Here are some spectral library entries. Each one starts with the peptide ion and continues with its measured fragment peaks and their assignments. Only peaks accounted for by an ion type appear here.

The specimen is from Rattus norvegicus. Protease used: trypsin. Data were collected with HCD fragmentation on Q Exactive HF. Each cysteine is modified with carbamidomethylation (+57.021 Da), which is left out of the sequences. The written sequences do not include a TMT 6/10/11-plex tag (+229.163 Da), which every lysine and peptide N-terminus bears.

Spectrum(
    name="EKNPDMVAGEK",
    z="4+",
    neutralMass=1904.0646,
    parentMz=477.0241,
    MZ=[102.055, 104.053, 230.171, 244.157, 376.276, 415.760, 505.320, 521.801, 562.341, 587.322, 633.379, 636.856],
    rel_int=[7, 9, 27, 6, 72, 22, 16, 100, 38, 59, 29, 14],
    ion=["imm. E", "imm. M", "whole tag", "y(2)-H2O++", "y(1)", "b(3)++", "y(2)", "b(5)++", "y(3)", "b(6)++", "y(4)", "b(7)++"]
)
Probability correct: 0.99

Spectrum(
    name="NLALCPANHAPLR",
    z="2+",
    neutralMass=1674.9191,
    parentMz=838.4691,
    MZ=[110.071, 175.119, 230.170, 316.220, 344.213, 368.228, 385.256, 429.303, 456.297, 457.297, 528.334, 593.354, 610.826, 641.421, 646.342, 773.459, 801.449, 829.452, 829.951, 875.488, 1035.520, 1083.587, 1148.605, 1219.635, 1220.639, 1291.679, 1332.720],
    rel_int=[29, 51, 100, 12, 73, 23, 35, 31, 24, 71, 75, 10, 28, 52, 23, 11, 44, 25, 87, 68, 50, 18, 34, 42, 53, 16, 25],
    ion=["imm. H", "y(1)", "whole tag", "a(1)", "b(1)", "y(3)-NH3", "y(3)", "a(2)", "y(4)", "b(2)", "b(3)", "y(5)", "b(9)++", "b(4)", "b(10)++", "a(5)", "b(5)", "p-H2O++", "p-NH3++", "y(8)", "y(9)", "b(8)", "y(10)", "y(11)", "b(9)", "b(10)", "y(12)"]
)
Probability correct: 0.99

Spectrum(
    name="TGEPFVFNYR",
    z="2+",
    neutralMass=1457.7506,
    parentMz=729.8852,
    MZ=[120.081, 136.076, 175.119, 230.170, 388.242, 517.283, 761.407, 860.477, 942.490, 1007.532, 1128.548],
    rel_int=[28, 34, 24, 100, 8, 26, 17, 19, 30, 9, 12],
    ion=["imm. F", "imm. Y", "y(1)", "whole tag", "b(2)", "b(3)", "b(5)", "b(6)", "y(7)", "b(7)", "y(9)"]
)
Probability correct: 0.99